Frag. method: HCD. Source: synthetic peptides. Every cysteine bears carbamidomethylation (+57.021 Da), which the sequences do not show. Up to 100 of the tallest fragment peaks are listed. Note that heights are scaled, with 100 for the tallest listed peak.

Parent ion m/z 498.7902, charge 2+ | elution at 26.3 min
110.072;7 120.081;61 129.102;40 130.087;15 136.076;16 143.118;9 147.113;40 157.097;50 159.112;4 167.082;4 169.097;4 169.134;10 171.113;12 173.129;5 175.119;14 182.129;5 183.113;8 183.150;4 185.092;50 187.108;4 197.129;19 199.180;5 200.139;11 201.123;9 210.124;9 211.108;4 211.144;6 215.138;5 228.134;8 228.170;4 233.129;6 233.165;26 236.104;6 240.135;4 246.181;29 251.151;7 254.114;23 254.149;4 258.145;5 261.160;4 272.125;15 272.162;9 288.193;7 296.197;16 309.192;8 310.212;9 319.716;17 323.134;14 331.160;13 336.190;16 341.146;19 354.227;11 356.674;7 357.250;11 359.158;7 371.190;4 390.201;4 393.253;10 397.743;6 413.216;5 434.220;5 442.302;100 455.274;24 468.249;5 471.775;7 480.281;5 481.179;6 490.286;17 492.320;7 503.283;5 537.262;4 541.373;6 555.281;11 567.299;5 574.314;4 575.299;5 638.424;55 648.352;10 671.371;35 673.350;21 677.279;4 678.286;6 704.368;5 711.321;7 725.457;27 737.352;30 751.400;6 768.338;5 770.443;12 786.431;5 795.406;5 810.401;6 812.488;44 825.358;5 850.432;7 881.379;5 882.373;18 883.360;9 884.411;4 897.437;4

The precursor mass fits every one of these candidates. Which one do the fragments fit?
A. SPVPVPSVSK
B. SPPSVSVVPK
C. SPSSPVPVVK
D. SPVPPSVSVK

C; SPSSPVPVVK. A count of matched b and y ions gives 5 for A, 7 for B, 14 for C and 6 for D.

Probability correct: 0.99
Peak identities: 129.10: y1-H2O | 130.09: y1-NH3 | 147.11: y1 | 157.10: a2 | 167.08: b2-H2O | 169.13: int PV-CO | 185.09: b2 | 197.13: int PV | 228.17: y2-H2O | 246.18: y2 | 254.11: b3-H2O | 272.13: b3 | 296.20: int VPV | 319.72: y6++ | 331.16: a4 | 341.15: b4-H2O | 354.23: y7-H2O++ | 359.16: b4 | 371.19: int SSPV | 393.25: int PVPV | 397.74: y8-H2O++ | 442.30: y4 | 455.27: y9++ | 468.25: int PSSPV | 492.32: int PVPVV | 537.26: b6-H2O | 541.37: y5 | 555.28: b6 | 638.42: y6 | 725.46: y7 | 751.40: b8 | 812.49: y8